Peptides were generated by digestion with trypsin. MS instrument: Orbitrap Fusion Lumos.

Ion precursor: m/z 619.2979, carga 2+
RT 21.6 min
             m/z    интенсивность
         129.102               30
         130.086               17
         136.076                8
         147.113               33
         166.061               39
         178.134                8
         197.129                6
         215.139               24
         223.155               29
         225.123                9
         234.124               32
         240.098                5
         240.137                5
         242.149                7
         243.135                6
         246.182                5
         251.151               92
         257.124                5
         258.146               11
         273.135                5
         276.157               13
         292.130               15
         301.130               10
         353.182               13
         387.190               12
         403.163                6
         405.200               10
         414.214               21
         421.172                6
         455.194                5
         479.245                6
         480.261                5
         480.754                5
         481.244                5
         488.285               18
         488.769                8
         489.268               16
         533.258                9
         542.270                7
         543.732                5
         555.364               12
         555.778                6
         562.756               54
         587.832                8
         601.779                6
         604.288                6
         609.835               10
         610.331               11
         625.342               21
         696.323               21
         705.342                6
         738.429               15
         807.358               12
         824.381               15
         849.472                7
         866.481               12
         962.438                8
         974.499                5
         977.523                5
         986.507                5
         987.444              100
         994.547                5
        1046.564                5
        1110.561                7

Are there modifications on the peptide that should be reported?
Negative.

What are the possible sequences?
LHYQYQEEK (very high, 99%)

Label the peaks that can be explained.
- y1, 147.113
- y2, 276.157
- y3, 405.200
- y4, 533.258
- y5, 696.323
- y6, 824.381
- y7, 987.444
- y8^2+, 562.756
- b2, 251.151
- b3, 414.214
- b4, 542.270
- b5, 705.342
- b7, 962.438
- y1-H2O, 129.102
- y1-NH3, 130.086
- y2-H2O, 258.146
- y3-H2O, 387.190
- y6-NH3, 807.358
- a2, 223.155
- int HY-CO, 273.135
- int YQ, 292.130
- int HY, 301.130
- int YQE-H2O, 403.163
- int YQE, 421.172
- int YQY, 455.194
- immonium Y, 136.076

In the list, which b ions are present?
b2, b3, b4, b5 and b7.

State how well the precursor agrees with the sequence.
Calculated m/z 619.2960 implies an error of +3.0 ppm.

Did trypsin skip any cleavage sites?
Missed cleavages: none.